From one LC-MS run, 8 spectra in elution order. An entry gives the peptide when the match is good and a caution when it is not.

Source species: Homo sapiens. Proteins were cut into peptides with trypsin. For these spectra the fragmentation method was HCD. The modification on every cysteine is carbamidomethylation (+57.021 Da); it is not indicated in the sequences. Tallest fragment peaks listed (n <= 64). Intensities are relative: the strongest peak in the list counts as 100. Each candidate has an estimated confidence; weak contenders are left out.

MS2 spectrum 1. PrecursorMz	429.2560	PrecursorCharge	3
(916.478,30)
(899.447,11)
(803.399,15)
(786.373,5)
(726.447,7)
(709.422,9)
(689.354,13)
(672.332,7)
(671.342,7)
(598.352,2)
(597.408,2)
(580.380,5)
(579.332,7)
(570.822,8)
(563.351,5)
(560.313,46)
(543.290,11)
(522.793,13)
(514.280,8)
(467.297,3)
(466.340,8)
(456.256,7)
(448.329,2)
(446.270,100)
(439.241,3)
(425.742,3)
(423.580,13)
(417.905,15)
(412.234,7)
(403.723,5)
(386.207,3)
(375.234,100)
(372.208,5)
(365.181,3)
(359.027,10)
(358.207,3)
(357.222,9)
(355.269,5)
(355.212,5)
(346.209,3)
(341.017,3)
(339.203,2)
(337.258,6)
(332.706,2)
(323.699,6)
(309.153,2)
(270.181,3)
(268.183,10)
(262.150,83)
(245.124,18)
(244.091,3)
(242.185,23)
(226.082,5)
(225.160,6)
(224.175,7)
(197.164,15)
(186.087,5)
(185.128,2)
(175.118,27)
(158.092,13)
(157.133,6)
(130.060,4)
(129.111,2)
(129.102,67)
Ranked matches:
#1 KLKLNENAISR | very high
Theoretical neutral mass: 1284.7514 Da
Error: -4.0 ppm
Backbone bonds with an ion: 10 of 10
Source protein: Tripartite motif-containing protein 16 (TRIM16, O95361)
Ion assignments: imm R (129.111); AI-CO internal (157.133); y1-NH3 (158.092); y1 (175.118); AI internal (185.128); NA internal (186.087); b2-H2O (224.175); b2-NH3 (225.160); NE-H2O internal (226.082); b2 (242.185); NE internal (244.091); y2-NH3 (245.124); y2 (262.150); b6-NH3++ (355.212); LKL internal (355.269); y3-H2O (357.222); y3-NH3 (358.207); y3 (375.234); b7-NH3++ (412.234); prec-NH3+++ (423.580); y4 (446.270); b4-NH3 (466.340); y9-NH3++ (514.280); y9++ (522.793); y5-NH3 (543.290); y5 (560.313); y10-NH3++ (570.822); y10++ (579.332); b5-NH3 (580.380); b5 (597.408); y6-H2O (671.342); y6-NH3 (672.332); y6 (689.354); b6-NH3 (709.422); b6 (726.447); y7-NH3 (786.373); y7 (803.399); y8-NH3 (899.447); y8 (916.478)

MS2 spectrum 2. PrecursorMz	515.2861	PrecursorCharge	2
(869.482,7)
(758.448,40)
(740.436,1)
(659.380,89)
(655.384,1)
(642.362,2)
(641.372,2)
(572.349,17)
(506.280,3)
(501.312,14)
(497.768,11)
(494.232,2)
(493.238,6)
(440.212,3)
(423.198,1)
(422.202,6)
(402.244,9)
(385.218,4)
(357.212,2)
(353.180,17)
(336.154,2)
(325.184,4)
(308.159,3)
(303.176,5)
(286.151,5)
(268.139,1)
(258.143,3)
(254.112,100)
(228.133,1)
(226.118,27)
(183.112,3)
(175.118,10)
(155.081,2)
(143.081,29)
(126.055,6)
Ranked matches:
#1 (ac)-TQVSAVVQR | very high
Theoretical neutral mass: 1028.5615 Da
Error: -3.7 ppm
Backbone bonds with an ion: 7 of 8
Source protein: Tripartite motif-containing protein 16 (TRIM16, O95361)
Ion assignments: y1 (175.118); QV internal (228.133); b2-H2O (254.112); VSA internal (258.143); y2-NH3 (286.151); y2 (303.176); b3-H2O (353.180); VSAV internal (357.212); y3-NH3 (385.218); y3 (402.244); b4-H2O (440.212); y4 (501.312); prec-H2O++ (506.280); y5 (572.349); y6-H2O (641.372); y6 (659.380); y7-H2O (740.436); y7 (758.448); y8-NH3 (869.482)

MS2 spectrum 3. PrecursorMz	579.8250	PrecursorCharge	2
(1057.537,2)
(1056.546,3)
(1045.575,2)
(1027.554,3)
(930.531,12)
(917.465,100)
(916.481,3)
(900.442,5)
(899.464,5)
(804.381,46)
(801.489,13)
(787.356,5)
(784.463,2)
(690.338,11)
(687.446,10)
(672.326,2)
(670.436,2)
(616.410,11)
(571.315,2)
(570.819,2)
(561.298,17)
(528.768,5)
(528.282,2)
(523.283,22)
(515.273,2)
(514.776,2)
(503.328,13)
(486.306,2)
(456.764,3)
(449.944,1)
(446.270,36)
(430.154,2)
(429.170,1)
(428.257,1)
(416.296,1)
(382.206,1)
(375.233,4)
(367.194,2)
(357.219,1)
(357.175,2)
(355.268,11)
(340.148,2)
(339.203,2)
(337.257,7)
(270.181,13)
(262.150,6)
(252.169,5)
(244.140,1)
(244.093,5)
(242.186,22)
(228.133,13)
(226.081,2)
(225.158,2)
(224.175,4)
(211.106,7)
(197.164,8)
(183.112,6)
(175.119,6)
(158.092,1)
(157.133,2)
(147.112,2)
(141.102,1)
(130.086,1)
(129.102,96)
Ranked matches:
#1 LKLNEN(deam)AISR | very high
Theoretical neutral mass: 1157.6404 Da
Error: -4.3 ppm
Backbone bonds with an ion: 9 of 9
Source protein: Tripartite motif-containing protein 16 (TRIM16, O95361)
Ion assignments: y1-NH3 (158.092); y1 (175.119); b2-H2O (224.175); b2-NH3 (225.158); NE-H2O internal (226.081); LN internal (228.133); b2 (242.186); NE internal (244.093); y2-H2O (244.140); y2 (262.150); b3-H2O (337.257); b3 (355.268); LNE internal (357.175); y3-H2O (357.219); y3 (375.233); y4-H2O (428.257); NEN(deam)A internal (430.154); y4 (446.270); y9++ (523.283); y5 (561.298); prec-H2O++ (570.819); prec-NH3++ (571.315); y6-H2O (672.326); y6 (690.338); y7-NH3 (787.356); y7 (804.381); y8-H2O (899.464); y8-NH3 (900.442); y8 (917.465); y9-H2O (1027.554)

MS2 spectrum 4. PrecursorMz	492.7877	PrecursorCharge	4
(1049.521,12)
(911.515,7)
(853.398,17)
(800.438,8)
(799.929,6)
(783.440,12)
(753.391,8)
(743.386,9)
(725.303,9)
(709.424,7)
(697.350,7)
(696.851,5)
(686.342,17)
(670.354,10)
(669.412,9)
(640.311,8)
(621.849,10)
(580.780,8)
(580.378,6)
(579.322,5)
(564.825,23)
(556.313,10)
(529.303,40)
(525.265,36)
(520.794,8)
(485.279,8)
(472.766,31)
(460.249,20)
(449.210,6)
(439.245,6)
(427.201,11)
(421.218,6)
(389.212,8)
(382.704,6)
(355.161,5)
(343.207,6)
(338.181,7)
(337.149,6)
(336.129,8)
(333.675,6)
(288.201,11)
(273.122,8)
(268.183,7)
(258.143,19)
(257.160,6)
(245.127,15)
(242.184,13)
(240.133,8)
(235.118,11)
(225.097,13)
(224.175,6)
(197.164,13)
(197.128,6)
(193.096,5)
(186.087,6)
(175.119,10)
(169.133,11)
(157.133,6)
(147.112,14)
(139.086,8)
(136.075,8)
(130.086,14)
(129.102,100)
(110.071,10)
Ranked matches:
#1 KLKLNENAISRLQANQK | very high
Theoretical neutral mass: 1967.1276 Da
Error: -3.0 ppm
Backbone bonds with an ion: 10 of 16
Source protein: Tripartite motif-containing protein 16 (TRIM16, O95361)
Ion assignments: y1-H2O (129.102); y1-NH3 (130.086); y1 (147.112); b2-H2O (224.175); b2 (242.184); y2-H2O (257.160); y2-NH3 (258.143); y3 (389.212); y4 (460.249); y8++ (472.766); SRLQ internal (485.279); y9-NH3++ (520.794); y9++ (529.303); y10-NH3++ (556.313); y10++ (564.825); b5-NH3 (580.378); y11++ (621.849); b6-NH3 (709.424); y13++ (743.386); y14++ (799.929); y14++ isotope (800.438)

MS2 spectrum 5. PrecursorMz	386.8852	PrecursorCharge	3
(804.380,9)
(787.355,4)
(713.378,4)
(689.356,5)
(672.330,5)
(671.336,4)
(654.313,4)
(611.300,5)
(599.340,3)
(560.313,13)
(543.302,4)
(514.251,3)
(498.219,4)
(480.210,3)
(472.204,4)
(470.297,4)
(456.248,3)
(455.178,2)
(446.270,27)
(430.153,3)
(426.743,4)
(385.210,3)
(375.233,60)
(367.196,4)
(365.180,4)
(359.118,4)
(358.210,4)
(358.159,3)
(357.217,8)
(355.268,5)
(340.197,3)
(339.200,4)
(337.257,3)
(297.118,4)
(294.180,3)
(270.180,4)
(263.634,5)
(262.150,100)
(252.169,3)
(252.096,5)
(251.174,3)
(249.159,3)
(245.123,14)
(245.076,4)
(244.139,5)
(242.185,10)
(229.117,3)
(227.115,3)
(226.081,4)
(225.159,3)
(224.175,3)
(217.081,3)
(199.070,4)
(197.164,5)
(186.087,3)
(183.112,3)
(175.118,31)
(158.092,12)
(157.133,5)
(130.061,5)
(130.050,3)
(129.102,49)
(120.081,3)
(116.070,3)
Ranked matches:
#1 LKLN(deam)ENAISR | high
Theoretical neutral mass: 1157.6404 Da
Error: -5.7 ppm
Backbone bonds with an ion: 8 of 9
Source protein: Tripartite motif-containing protein 16 (TRIM16, O95361)
Ion assignments: y1-NH3 (158.092); y1 (175.118); NA internal (186.087); N(deam)E-CO internal (217.081); b2-H2O (224.175); b2-NH3 (225.159); LN(deam) internal (229.117); b2 (242.185); y2-H2O (244.139); N(deam)E internal (245.076); y2-NH3 (245.123); y2 (262.150); b3-H2O (337.257); b3 (355.268); LN(deam)E internal (358.159); y3-NH3 (358.210); N(deam)EN internal (359.118); y3 (375.233); N(deam)ENA internal (430.153); y4 (446.270); b4 (470.297); LN(deam)EN internal (472.204); y5 (560.313); b5 (599.340); y6-NH3 (672.330); y6 (689.356); b6 (713.378); y7-NH3 (787.355); y7 (804.380)

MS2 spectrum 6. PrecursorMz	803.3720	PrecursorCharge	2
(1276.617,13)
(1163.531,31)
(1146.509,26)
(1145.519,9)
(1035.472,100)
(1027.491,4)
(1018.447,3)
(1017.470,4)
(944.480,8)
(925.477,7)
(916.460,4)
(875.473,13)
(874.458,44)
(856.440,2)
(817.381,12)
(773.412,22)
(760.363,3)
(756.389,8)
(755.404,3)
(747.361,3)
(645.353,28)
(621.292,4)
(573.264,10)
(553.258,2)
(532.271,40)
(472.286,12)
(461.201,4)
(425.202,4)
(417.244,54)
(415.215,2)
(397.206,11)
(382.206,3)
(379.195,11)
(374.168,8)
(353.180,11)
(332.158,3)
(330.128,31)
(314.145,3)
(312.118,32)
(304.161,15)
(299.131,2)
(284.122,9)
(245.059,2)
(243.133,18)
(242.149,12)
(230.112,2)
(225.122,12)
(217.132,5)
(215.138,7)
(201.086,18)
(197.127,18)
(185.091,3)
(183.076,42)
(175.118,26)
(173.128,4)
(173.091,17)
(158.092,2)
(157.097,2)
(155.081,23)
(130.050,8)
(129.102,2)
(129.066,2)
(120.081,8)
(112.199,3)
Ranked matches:
#1 EAELQ(deam)CTQLDLER | low
#2 EAELQCTQ(deam)LDLER | low
Positional isomers that this scan does not fully resolve.
Source protein: Tripartite motif-containing protein 16 (TRIM16, O95361)
Ion assignments (top candidate): y1-NH3 (158.092); a2 (173.091); y1 (175.118); b2-H2O (183.076); b2 (201.086); EL-CO internal (215.138); EL-H2O internal (225.122); TQ internal (230.112); QL internal (242.149); EL internal (243.133); y2 (304.161); b3-H2O (312.118); b3 (330.128); y3 (417.244); b4-H2O (425.202); y4 (532.271); y9-H2O++ (573.264); y5 (645.353); y6-H2O (755.404); y6-NH3 (756.389); y6 (773.412); y7 (874.458); y8-NH3 (1017.470); y9-H2O (1145.519); y9-NH3 (1146.509); y9 (1163.531); y10 (1276.617)

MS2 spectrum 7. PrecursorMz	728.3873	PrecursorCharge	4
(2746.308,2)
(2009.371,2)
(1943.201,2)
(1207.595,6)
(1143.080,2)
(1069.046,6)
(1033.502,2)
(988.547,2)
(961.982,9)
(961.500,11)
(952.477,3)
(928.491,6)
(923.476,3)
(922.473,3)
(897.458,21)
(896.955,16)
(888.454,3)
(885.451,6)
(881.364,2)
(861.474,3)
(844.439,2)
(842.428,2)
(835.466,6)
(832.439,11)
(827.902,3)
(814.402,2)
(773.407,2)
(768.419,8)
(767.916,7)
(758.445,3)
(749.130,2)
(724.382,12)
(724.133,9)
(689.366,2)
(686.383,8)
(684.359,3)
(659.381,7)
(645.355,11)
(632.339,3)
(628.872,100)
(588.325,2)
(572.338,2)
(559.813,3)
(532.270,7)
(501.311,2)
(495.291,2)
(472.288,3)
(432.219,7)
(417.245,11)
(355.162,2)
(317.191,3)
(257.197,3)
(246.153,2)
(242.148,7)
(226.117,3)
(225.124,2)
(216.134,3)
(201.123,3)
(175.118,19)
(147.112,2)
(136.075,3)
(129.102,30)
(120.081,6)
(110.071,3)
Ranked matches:
#1 KKLQEFSKEEEYDIRTQVSAVVQR | very high
Theoretical neutral mass: 2909.5247 Da
Error: -1.6 ppm
Backbone bonds with an ion: 14 of 23
Source protein: Tripartite motif-containing protein 16 (TRIM16, O95361)
Ion assignments: imm F (120.081); b2++ (129.102); imm Y (136.075); y1 (175.118); SK internal (216.134); LQ internal (242.148); b2 (257.197); b8++ (495.291); y4 (501.311); b9++ (559.813); y10++ (572.338); y11++ (628.872); y6 (659.381); y12++ (686.383); prec-NH3++++ (724.133); prec-NH3++++ isotope (724.382); y7 (758.445); y13++ (767.916); y13++ isotope (768.419); b13++ (827.902); y14++ (832.439); b7 (861.474); y22+++ (885.451); y15-NH3++ (888.454); y15++ (896.955); y15++ isotope (897.458); y16-H2O++ (952.477); y18++ (1069.046)

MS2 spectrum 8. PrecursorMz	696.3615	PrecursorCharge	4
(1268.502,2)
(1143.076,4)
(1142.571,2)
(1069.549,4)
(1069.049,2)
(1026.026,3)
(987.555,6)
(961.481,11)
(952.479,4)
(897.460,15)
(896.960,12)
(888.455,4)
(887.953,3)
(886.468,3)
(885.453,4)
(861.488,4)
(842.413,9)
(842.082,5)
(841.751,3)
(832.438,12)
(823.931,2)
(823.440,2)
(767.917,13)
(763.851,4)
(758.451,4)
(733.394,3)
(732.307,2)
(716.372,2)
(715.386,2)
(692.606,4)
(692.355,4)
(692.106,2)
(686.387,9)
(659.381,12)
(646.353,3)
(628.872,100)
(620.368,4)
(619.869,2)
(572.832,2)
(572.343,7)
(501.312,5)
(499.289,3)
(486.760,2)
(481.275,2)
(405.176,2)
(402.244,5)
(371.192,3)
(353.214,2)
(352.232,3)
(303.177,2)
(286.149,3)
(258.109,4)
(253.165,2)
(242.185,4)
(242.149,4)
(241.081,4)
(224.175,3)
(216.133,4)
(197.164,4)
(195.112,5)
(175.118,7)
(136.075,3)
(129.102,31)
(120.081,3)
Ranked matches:
#1 KLQEFSKEEEYDIRTQVSAVVQR | very high
Theoretical neutral mass: 2781.4297 Da
Error: -4.6 ppm
Backbone bonds with an ion: 17 of 22
Source protein: Tripartite motif-containing protein 16 (TRIM16, O95361)
Ion assignments: imm F (120.081); imm Y (136.075); y1 (175.118); SK internal (216.133); b2-H2O (224.175); LQ internal (242.149); b2 (242.185); QE internal (258.109); y2-NH3 (286.149); y2 (303.177); b3-H2O (352.232); b3-NH3 (353.214); LQE internal (371.192); y3 (402.244); QEF internal (405.176); b4-H2O (481.275); b8-H2O++ (486.760); b4 (499.289); y4 (501.312); y11-H2O++ (619.869); y11-H2O++ isotope (620.368); y11++ (628.872); b5 (646.353); y6 (659.381); y12++ (686.387); prec-NH3++++ (692.106); prec-NH3++++ isotope (692.355); prec-NH3++++ 2nd isotope (692.606); y7 (758.451); b12++ (763.851); y13++ (767.917); y14-H2O++ (823.440); y14-NH3++ (823.931); y14++ (832.438); b7 (861.488); y22+++ (885.453); y15-H2O++ (887.953); y15-NH3++ (888.455); y15++ (896.960); y15++ isotope (897.460); y16-H2O++ (952.479); y16++ (961.481); y9 (987.555); y18++ (1069.049); y18++ isotope (1069.549); y19++ (1142.571); y19++ isotope (1143.076)